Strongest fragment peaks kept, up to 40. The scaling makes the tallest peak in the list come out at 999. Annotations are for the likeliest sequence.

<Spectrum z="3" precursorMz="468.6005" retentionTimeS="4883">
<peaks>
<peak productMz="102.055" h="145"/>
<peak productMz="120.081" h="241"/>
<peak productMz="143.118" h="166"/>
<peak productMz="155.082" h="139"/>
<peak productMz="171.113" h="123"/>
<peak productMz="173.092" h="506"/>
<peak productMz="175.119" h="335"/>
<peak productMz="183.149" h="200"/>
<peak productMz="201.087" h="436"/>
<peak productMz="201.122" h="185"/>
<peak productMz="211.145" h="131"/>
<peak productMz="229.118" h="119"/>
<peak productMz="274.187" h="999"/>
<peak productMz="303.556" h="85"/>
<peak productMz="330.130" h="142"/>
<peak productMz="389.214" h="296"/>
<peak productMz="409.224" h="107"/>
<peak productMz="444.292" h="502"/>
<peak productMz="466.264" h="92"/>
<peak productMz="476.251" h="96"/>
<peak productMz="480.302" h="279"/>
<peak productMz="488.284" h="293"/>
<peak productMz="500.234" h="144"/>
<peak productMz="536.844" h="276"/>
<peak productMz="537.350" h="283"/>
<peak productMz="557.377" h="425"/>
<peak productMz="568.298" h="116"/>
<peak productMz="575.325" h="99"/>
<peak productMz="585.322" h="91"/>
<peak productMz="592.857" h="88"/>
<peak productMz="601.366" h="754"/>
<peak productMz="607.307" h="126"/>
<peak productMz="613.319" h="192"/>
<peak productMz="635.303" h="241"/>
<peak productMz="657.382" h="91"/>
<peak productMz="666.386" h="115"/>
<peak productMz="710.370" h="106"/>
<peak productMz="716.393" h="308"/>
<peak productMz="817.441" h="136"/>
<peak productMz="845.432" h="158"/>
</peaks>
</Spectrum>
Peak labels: Imm-F at 120.081, a2 at 143.118, b2 at 171.113, y1 at 175.119, y2 at 274.187, y3 at 389.214, y4 at 488.284, y5 at 601.366, y6 at 716.393
Ranking:
- VAFSGLLDIVDVR - 99%
Mods: none | Precursor error: -1.7 ppm | Intensity explained: 38% | Cleavages seen: 7 of 12 | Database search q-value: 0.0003 | Residues whose order the peaks leave open: V1-A2, F3-L7

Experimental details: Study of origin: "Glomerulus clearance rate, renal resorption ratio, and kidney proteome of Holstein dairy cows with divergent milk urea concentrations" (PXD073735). The material is from Bos taurus. Sample conditions: strain: German Holstein; material: kidney cortex and medulla; medium: total mixed ration, 15% crude protein. Enzymatic digestion was performed using trypsin. Instrument for these spectra: Q Exactive HF.